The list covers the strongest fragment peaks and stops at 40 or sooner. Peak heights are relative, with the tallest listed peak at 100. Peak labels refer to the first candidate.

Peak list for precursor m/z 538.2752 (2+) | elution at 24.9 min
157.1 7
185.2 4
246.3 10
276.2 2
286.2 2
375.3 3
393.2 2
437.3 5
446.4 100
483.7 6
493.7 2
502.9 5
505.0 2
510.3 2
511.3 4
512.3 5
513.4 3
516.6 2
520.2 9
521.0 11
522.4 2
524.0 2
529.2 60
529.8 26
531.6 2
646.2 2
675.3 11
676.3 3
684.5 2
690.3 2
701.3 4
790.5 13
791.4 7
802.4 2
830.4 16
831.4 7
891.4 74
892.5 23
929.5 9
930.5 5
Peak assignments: 157.1 [a2+] | 185.2 [b2+] | 246.3 [y2+] | 286.2 [b3+] | 375.3 [y3+] | 446.4 [y7++] | 502.9 [y8++] | 512.3 [y4+] | 529.2 [parent-H2O++] | 675.3 [y5+] | 676.3 [y5+ M+1] | 701.3 [b6+] | 790.5 [y6+] | 791.4 [y6+ M+1] | 802.4 [a7+] | 830.4 [b7+] | 831.4 [b7+ M+1] | 891.4 [y7+] | 892.5 [y7+ M+1] | 929.5 [b8+] | 930.5 [b8+ M+1]
Proposed sequence: AITDYHEVK (99%)
Molecular formula: C48H74N12O16 | Calculated mass: 1074.5346 Da | Error: +1.2 ppm | Explained intensity: 81% | Cleavages seen: 8 of 8 | Residues the ladder does not order: none

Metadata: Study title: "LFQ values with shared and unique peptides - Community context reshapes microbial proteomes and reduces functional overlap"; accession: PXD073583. Sample conditions: medium: YCFA medium. Digestion of the proteins employed trypsin. Tandem mass spectra were obtained by CID. Fragment masses are of low resolution, good to about 0.5 m/z.